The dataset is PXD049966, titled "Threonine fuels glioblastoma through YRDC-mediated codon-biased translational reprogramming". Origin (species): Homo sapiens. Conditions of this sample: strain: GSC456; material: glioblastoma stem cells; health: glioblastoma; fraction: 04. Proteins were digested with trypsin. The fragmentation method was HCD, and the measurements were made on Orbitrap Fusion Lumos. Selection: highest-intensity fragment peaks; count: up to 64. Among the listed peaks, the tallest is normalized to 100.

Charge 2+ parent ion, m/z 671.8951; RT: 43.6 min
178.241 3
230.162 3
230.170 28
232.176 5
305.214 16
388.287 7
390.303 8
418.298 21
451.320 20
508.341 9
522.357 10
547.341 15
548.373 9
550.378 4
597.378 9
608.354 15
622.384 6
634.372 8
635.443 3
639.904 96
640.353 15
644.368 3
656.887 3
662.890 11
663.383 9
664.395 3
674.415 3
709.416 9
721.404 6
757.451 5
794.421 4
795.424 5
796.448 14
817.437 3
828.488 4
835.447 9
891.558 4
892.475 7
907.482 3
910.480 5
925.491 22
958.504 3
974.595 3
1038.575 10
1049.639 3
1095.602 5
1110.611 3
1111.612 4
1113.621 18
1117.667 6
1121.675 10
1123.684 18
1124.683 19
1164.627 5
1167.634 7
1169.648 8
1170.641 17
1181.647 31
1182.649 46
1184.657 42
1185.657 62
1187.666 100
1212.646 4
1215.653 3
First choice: [TMTpro]-LESSNGK[TMTpro] [99%]
Formula: C45[13C]14H101N11[15N]4O19 | Theoretical neutral mass: 1341.7749 Da | Matched intensity: 23% | Bond coverage: 6 of 6 | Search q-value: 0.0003 | Protein match: Putative RNA-binding protein Luc7-like 1 (LUC7L, Q9NQ29) | Protein positions: 351-357 | Species: Homo sapiens | Neutral mass: 1341.776 Da | Residues the ladder does not order: none
Fragment assignments:
451.320  y1
508.341  y2
622.384  y3
709.416  y4
796.448  y5
925.491  y6
418.298  b1
547.341  b2
634.372  b3
721.404  b4
835.447  b5
892.475  b6
907.482  y6-18
817.437  b5-18
390.303  a1
662.890  precursor-18(2+)
663.383  precursor-17(2+)
305.214  cleaved tag